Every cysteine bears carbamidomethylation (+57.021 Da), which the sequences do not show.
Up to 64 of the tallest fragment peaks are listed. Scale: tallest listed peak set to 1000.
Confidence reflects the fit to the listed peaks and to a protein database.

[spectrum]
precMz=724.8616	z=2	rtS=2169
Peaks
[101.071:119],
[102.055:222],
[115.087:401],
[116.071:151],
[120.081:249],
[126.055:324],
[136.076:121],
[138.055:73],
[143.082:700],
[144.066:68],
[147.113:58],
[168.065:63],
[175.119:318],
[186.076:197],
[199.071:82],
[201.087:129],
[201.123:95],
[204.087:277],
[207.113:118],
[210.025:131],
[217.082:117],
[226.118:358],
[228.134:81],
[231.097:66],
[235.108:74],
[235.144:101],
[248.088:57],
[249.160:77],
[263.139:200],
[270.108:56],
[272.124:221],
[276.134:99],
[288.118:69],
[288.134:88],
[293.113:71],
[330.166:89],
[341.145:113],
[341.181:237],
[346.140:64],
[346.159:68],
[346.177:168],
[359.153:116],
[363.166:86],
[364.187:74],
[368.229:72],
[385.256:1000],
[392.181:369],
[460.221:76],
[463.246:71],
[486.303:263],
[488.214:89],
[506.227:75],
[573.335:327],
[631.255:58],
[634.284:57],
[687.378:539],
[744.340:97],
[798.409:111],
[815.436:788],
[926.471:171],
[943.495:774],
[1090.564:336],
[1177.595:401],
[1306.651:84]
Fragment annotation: y1 +R (175.119), y3 +PI (385.256), y4 +T (486.303), y5 +S (573.335), y6 +N (687.378), y7 +Q (815.436), y8 +Q (943.495), y9 +F (1090.564), y10 +S (1177.595), b2 +AA (143.082), b3 +E (272.124), b4 +S (359.153), b5 +F (506.227), b6 +Q (634.284), y3-NH3 (368.229), y7-NH3 (798.409), y8-NH3 (926.471), y8-H2O 2+ (463.246), b4-H2O (341.145), b5-H2O (488.214), a2 (115.087), int ES-H2O (199.071), int AE (201.087), int SF-CO (207.113), int ES (217.082), int SF (235.108), int AES-H2O (270.108), int FQ (276.134), int AES (288.118), int SFQ (363.166), imm. Q (101.071), imm. E (102.055), imm. F (120.081)
Suggested sequence: AAESFQQNSTPIR (confident)
Modifications: none; Formula: C61H97N19O22; Calculated monoisotopic mass: 1447.7056 Da; Precursor error: +2.1 ppm; Explained intensity: 67%; Cleavages seen: 10 of 12; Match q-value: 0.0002; Protein: Uncharacterized protein (PLOB_00009126, A0ABN8QUL3); Protein's organism: Porites lobata; Measured neutral mass: 1447.709 Da; Order taken from the database: P11-I12

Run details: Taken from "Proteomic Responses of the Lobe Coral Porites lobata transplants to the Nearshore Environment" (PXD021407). The sample was prepared from Porites lobata. The sample: material: coral fragment; extract: host S9 post-mitochondrial protein fraction, tryptic digest. Proteolytic enzyme: trypsin. Data were collected with HCD fragmentation on Q Exactive.